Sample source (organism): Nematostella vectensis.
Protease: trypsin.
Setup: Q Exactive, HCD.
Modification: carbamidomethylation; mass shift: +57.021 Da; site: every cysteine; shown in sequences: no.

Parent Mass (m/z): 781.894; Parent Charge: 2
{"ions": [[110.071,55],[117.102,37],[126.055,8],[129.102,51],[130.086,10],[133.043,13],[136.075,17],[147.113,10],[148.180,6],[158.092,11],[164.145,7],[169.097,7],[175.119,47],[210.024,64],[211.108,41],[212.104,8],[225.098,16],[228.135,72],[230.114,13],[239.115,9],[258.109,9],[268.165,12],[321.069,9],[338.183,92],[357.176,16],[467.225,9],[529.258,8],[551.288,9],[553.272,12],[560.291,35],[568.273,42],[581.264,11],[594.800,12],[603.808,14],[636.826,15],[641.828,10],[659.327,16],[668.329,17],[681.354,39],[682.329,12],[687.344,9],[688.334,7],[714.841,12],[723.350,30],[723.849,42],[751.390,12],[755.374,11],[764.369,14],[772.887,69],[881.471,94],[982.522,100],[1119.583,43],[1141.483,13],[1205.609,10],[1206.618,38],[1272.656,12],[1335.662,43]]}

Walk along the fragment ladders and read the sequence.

The neutral mass of the precursor (m/z 781.894, 2+) is 1561.773 Da.

y ions: C-terminus first, starting mass water plus a proton (19.018):
y1 175.119: +156.101 = R
y2 338.183: +163.064 = Y
y3 467.225: +129.042 = E
y4 568.273: +101.048 = T
y5 681.354: +113.081 = L/I
y7 881.471: +200.117 = a gap consistent with L/I + S, or T + V
y8 982.522: +101.051 = T
y9 1119.583: +137.061 = H
y10 1206.618: +87.035 = S
y11 1335.662: +129.044 = E
End of the y ladder to MH+: 227.12 = a gap consistent with A + R, or L/I + N, or Q + V

Starting from a proton (1.007), the b series reads from the N-terminus:
b2 228.135: +227.128 = a gap consistent with A + R, or L/I + N, or Q + V
b3 357.176: +129.041 = E
b5 581.264: +224.088 = a gap consistent with H + S

The steps fix <gap 227.128>ESHT<gap 200.117>LTEYR, where a mass stands for residues that they leave open. L = Leu or Ile.

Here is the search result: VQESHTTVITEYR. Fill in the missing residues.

The gap of 227.128 is VQ, calculated 227.127.
The gap of 200.117 is TV, calculated 200.116.
Peptide mass: 1561.774 Da (calculated).

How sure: 99%
Fragment matches: 110.071 is immonium H | 136.075 is immonium Y | 158.092 is y1-NH3 | 175.119 is y1 | 211.108 is b2-NH3 | 225.098 is int(SH) | 228.135 is b2 | 230.114 is int(QE-CO) | 239.115 is int(HT) | 258.109 is int(QE) | 338.183 is y2 | 357.176 is b3 | 467.225 is y3 | 551.288 is y9-H2O++ | 553.272 is a5 | 560.291 is y9++ | 568.273 is y4 | 581.264 is b5 | 594.800 is y10-H2O++ | 603.808 is y10++ | 659.327 is y11-H2O++ | 668.329 is y11++ | 681.354 is y5 | 723.350 is y12-H2O++ | 723.849 is y12-NH3++ | 772.887 is precursor-H2O++ | 881.471 is y7 | 982.522 is y8 | 1119.583 is y9 | 1206.618 is y10 | 1335.662 is y11